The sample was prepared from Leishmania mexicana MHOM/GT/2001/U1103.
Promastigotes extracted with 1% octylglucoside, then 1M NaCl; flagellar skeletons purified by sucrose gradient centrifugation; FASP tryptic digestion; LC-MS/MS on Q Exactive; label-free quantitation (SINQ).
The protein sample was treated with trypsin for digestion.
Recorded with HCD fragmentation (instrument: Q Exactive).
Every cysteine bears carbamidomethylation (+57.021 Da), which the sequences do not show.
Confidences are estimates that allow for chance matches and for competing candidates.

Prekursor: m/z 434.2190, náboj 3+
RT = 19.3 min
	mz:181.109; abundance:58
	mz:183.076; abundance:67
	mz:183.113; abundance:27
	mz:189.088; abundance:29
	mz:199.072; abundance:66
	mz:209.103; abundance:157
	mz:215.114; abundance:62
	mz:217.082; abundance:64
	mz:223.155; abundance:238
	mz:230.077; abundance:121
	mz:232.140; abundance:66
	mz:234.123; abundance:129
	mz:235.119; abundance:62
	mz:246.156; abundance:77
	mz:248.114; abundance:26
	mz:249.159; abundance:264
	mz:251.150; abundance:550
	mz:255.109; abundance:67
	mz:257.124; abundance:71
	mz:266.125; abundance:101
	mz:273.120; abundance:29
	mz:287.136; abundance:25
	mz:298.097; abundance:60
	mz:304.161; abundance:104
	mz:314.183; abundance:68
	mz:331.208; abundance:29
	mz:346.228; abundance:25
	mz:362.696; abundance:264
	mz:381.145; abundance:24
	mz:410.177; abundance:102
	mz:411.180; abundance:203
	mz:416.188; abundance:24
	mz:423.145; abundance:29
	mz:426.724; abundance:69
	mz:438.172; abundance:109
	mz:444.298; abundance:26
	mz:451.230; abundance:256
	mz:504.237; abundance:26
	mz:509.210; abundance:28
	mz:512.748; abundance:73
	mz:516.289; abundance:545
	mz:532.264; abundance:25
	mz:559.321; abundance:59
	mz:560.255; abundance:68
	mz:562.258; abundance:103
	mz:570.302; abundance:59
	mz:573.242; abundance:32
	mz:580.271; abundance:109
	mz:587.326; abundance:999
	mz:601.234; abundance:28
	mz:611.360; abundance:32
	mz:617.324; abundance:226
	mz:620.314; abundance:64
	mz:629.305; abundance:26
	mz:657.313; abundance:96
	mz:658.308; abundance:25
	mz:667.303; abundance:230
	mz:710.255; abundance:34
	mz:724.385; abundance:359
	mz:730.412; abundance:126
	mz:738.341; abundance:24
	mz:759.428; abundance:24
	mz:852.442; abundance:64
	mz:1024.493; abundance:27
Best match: LYGDGAHAGQVGR
Confidence: very strong
From protein: Pre-mRNA-splicing factor Syf1-like N-terminal HAT-repeats domain-containing protein (LMXM_36_4280, E9ATL2)
Position in protein: 318-330
Observed mass: 1299.635 Da
Residues whose order the peaks leave open: L1-Y2, G3-D4, G5-A6, G9-Q10, G12-R13
Fragment annotation:
232.140 y_2
331.208 y_3
516.289 y_5
587.326 y_6
724.385 y_7
362.696 y_7(2+)
852.442 y_9
426.724 y_9(2+)
1024.493 y_11
512.748 y_11(2+)
215.114 y_2-17
314.183 y_3-17
570.302 y_6-17
504.237 y_11-17(2+)
249.159 a_2
181.109 internal AH-28
209.103 internal AH
230.077 internal GDG
257.124 internal AGQ
266.125 internal GAH